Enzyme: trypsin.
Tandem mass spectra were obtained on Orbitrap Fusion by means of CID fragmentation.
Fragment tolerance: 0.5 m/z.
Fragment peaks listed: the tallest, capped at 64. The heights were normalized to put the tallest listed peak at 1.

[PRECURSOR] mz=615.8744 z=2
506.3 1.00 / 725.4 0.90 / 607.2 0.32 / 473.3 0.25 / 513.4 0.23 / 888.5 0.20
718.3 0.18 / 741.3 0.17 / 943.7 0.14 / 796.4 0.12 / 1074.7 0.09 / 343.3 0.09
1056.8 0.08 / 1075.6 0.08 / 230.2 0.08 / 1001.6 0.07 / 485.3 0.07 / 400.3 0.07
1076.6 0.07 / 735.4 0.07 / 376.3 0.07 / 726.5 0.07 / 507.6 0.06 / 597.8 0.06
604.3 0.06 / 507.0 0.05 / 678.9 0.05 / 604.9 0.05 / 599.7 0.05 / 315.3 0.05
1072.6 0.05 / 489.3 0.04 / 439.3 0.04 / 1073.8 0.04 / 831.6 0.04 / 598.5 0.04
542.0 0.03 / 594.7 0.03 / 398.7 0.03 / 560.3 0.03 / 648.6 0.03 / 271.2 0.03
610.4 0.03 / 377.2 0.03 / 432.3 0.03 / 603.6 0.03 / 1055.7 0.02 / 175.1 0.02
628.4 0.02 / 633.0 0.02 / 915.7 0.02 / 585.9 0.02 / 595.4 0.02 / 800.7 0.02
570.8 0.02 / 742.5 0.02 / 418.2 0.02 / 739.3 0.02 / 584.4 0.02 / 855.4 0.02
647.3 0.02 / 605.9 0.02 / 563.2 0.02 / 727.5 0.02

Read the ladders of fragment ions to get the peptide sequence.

Since the precursor at m/z 615.8744 has charge 2+, its neutral mass is 1229.734 Da.

From the C-terminus, the y series, with water plus one proton (19.018) as its origin:
y1 175.1: +156.1 = R
y? 506.3: +331.2 = an unread stretch
y? 718.3: +212.0 = a gap that fits D + P, or L/I + V (order open)
y? 831.6: +113.3 = L/I
y? 888.5: +56.9 = G
Remaining mass between the last y ion and MH+: 342.2 = L/I with the terminal +229.16

Start at 1.007 (a proton) and follow the b series from the N-terminus:
b1 343.3: +342.3 = L/I with the terminal +229.16
b2 400.3: +57.0 = G
b3 513.4: +113.1 = L/I
b4 610.4: +97.0 = P
b5 725.4: +115.0 = D
b6 796.4: +71.0 = A
b7 943.7: +147.3 = F
b8 1056.8: +113.1 = L/I
From the final b ion to the full peptide (MH+, water subtracted): 155.9 = R

The assignment is [TMT6plex]-LGLPDAFLR, and calculation gives its mass as 1229.733 Da. The mass differences alone cannot distinguish L from I.

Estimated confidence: almost certain, 99%
Assigned peaks: 175.1 [y1+] | 506.3 [y4+] | 718.3 [y6+] | 831.6 [y7+] | 888.5 [y8+] | 343.3 [b1+] | 400.3 [b2+] | 513.4 [b3+] | 610.4 [b4+] | 725.4 [b5+] | 796.4 [b6+] | 943.7 [b7+] | 1056.8 [b8+] | 271.2 [y2-NH3+] | 489.3 [y4-NH3+] | 604.3 [y5-NH3+] | 315.3 [a1+] | 485.3 [a3+] | 607.2 [parent-H2O++] | 726.5 [b5+ isotope]